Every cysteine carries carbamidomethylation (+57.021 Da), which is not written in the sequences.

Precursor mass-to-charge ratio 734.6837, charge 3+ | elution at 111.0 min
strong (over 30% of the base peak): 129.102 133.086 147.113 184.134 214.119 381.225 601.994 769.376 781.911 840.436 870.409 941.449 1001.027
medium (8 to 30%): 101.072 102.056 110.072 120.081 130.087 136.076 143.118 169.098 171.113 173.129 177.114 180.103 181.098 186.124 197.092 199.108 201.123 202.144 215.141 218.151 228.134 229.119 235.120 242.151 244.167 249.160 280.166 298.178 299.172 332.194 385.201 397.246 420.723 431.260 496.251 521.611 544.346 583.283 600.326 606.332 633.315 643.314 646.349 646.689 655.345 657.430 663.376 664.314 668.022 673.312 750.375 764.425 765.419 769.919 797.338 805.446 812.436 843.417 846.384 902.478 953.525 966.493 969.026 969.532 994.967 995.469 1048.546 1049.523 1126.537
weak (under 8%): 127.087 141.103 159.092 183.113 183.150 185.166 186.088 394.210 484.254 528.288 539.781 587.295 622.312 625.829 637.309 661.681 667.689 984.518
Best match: VNPTVVM[Oxidation]TSMGQATWSDPHK
ID confidence: 55%
Other candidates: VNPTVVMTSM[Oxidation]GQATWSDPHK - 40%
The site of the modification is ambiguous.
From protein: L-xylulose reductase (DCXR, Q7Z4W1)
Residues: 177-196
Precursor neutral mass: 2201.029 Da
Annotation under the best match:
y3 381.23
y1 147.11
b2 214.12
y7 870.41
y1-H2O 129.10
y8 941.45
b8-H2O 840.44
int PTVV 397.25
y1-NH3 130.09
y18^2 iso1 995.47
int PTV 298.18
b2-NH3 197.09
y10 1126.54
y5 583.28
imm(Q) 101.07
y15^2 846.38
int PTV-H2O 280.17
imm(H) 110.07
a2 186.12
y18^2 994.97
y4 496.25
b4-H2O 394.21
imm(W) 159.09

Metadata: Species sampled: Homo sapiens. Conditions of this sample: method: Q Exactive, LC-MS/MS. How were the ions fragmented? By HCD.